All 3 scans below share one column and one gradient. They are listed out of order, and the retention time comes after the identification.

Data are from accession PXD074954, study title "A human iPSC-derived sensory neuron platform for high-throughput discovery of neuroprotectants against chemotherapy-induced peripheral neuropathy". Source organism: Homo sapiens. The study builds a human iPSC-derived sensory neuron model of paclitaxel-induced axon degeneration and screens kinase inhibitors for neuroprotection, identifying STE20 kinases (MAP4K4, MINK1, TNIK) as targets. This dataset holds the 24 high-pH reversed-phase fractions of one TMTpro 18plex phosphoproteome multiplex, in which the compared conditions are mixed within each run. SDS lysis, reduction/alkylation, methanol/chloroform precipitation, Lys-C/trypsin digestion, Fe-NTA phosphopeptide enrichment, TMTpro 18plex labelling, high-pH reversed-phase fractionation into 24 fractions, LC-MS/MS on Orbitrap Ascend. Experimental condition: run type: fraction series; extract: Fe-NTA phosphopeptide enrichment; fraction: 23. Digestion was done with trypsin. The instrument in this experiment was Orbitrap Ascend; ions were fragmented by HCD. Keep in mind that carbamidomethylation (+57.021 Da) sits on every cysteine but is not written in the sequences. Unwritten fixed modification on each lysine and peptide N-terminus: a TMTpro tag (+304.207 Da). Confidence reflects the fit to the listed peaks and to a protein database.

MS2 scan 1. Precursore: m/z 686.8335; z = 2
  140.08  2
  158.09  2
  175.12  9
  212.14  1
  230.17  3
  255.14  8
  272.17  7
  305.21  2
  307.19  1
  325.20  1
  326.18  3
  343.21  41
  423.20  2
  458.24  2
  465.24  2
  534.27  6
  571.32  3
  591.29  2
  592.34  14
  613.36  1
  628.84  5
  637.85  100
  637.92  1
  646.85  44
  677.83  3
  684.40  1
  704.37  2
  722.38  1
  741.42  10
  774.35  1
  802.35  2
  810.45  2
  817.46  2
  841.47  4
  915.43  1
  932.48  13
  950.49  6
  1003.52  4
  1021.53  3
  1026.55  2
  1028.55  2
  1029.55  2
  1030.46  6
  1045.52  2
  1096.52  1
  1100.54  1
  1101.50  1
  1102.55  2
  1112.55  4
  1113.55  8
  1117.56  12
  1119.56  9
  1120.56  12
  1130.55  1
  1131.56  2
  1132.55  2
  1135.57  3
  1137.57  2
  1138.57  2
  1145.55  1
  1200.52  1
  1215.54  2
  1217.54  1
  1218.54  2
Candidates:
1. CS[+79.9663]GLLDAPR [0.99]
Fragment annotation: 175.12 y1 | 272.17 y2 | 343.21 y3 | 458.24 y4 | 571.32 y5 | 684.40 y6 | 741.42 y7 | 465.24 b1 | 802.35 b4 | 915.43 b5 | 1030.46 b6 | 1101.50 b7 | 158.09 y1-NH3 | 255.14 y2-NH3 | 325.20 y3-H2O | 326.18 y3-NH3 | 810.45 y8-H3PO4 | 534.27 b2-H3PO4 | 591.29 b3-H3PO4 | 704.37 b4-H3PO4 | 817.46 b5-H3PO4 | 932.48 b6-H3PO4 | 1003.52 b7-H3PO4 | 774.35 a4 | 637.85 parent-H3PO4²⁺ | 677.83 parent-H2O²⁺ | 305.21 intact tag
RT: 43.7 min

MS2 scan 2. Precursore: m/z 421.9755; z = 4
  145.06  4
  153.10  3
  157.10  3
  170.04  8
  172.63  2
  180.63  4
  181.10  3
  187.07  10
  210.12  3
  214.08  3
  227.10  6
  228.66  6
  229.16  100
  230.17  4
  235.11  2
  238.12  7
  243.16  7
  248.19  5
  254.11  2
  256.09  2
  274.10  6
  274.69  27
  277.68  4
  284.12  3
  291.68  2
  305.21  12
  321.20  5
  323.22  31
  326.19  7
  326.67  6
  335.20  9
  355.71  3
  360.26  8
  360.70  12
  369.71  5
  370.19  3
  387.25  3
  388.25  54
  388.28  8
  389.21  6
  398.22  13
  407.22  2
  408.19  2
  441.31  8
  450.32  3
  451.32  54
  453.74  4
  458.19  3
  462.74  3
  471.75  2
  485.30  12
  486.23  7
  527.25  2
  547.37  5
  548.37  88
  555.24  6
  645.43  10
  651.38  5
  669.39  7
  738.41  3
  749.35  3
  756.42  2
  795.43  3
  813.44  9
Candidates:
1. T[+79.9663]PPSSGEPPK [0.99]
Fragment annotation: 451.32 y1 | 548.37 y2 | 274.69 y2²⁺ | 645.43 y3 | 323.22 y3²⁺ | 486.23 b1 | 485.30 b2-H3PO4 | 669.39 b4-H3PO4 | 749.35 b4-H2O | 756.42 b5-H3PO4 | 813.44 b6-H3PO4 | 256.09 internal SGE-H2O | 274.10 internal SGE | 284.12 internal GEP | 458.19 internal PSSGE | 555.24 internal PPSSGE | 305.21 intact tag
RT: 33.9 min

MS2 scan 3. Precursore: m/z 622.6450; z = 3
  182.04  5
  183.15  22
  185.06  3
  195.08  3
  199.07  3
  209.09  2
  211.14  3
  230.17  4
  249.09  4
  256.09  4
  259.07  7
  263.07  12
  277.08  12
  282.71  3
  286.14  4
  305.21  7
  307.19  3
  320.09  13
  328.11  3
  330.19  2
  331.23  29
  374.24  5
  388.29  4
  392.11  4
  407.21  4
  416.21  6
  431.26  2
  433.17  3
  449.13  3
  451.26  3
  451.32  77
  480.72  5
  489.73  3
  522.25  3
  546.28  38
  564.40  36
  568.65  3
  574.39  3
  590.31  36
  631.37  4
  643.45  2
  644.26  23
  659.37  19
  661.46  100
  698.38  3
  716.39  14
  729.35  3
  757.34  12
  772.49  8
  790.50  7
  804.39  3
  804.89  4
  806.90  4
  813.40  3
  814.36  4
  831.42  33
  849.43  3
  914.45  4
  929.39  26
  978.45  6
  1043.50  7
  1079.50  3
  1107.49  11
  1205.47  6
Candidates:
1. S[+79.9663]GDLGDM[+15.9949]EPLK [0.99]
Fragment annotation: 451.32 y1 | 564.40 y2 | 282.71 y2²⁺ | 661.46 y3 | 331.23 y3²⁺ | 790.50 y4 | 644.26 b3 | 757.34 b4 | 814.36 b5 | 929.39 b6 | 1205.47 b8 | 643.45 y3-H2O | 772.49 y4-H2O | 431.26 b2-H3PO4 | 546.28 b3-H3PO4 | 659.37 b4-H3PO4 | 716.39 b5-H3PO4 | 831.42 b6-H3PO4 | 978.45 b7-H3PO4 | 1107.49 b8-H3PO4 | 729.35 a4 | 183.15 internal PL-CO | 211.14 internal PL | 249.09 internal M[+15.9949]E-CO | 259.07 internal M[+15.9949]E-H2O | 263.07 internal DM[+15.9949] | 277.08 internal M[+15.9949]E | 286.14 internal GDL | 320.09 internal GDM[+15.9949] | 392.11 internal DM[+15.9949]E | 433.17 internal LGDM[+15.9949] | 449.13 internal GDM[+15.9949]E | 305.21 intact tag
RT: 44.6 min